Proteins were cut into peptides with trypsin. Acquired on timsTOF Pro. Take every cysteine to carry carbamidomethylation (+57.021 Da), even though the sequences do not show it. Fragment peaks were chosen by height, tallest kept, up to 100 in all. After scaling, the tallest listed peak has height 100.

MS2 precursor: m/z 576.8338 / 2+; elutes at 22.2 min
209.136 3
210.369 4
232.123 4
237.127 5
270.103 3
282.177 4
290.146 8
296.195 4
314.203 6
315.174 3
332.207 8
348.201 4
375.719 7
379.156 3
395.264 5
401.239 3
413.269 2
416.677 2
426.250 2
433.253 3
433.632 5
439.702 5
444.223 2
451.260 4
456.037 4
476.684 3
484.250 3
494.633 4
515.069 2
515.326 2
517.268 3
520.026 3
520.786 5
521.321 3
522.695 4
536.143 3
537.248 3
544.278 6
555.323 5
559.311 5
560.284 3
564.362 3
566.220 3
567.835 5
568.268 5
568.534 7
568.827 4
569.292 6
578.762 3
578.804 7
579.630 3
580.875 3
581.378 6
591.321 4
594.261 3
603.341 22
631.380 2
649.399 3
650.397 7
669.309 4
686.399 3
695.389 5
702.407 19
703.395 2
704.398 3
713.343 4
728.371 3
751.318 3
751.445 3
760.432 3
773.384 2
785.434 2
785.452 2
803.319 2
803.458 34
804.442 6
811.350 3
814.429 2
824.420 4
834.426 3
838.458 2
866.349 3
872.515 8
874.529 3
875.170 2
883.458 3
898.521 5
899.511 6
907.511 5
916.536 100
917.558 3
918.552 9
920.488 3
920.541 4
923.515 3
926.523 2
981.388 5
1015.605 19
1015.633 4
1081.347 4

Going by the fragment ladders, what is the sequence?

Precursor m/z 576.8338, charge 2+, neutral mass 1151.653 Da.

y ladder from the C-terminus, baseline water + proton = 19.018:
y2 290.146: +271.128 = maybe D + R; order not shown
y 603.341: +313.195 = an open gap
y 702.407: +99.066 = V
y 803.458: +101.051 = T
y 916.536: +113.078 = L/I
y 1015.605: +99.069 = V
From the final y ion to the whole peptide (MH+): 137.06 = H

Stepping through the b ions from the N-terminus, beginning from a proton (1.007):
b 451.260: +450.253 = an open gap
b 649.399: +198.139 = maybe V + V

Across the two ladders, b 649.399 to the complement of y 603.341: 99.07 = V
Across the two ladders, b 649.399 to the complement of y 290.146: 214.12 = maybe L/I + T; order not shown

Combined: HVLTVV[214.12][271.128]. These steps give only the mass of each gap. L stands for leucine or isoleucine, which have the same mass.

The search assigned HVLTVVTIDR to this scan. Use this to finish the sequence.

The gap of 214.12 is TI, calculated 214.132.
The gap of 271.128 is DR, calculated 271.128.
Total: 1151.666 Da calculated, 1151.653 Da from the precursor.

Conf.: 99%
What each peak is: {"y2": 290.15, "y5": 603.34, "y6": 702.41, "y7": 803.46, "y8": 916.54, "y9": 1015.61, "b4": 451.26, "b6": 649.40, "b7++": 375.72, "y7-H2O": 785.45, "y8-H2O": 898.52, "y8-NH3": 899.51, "b3-H2O": 332.21, "b4-H2O": 433.25, "b6-H2O": 631.38, "a2": 209.14, "precursor-H2O++": 567.84, "internal VLT-H2O": 296.20, "internal VLT": 314.20, "internal VLTV": 413.27}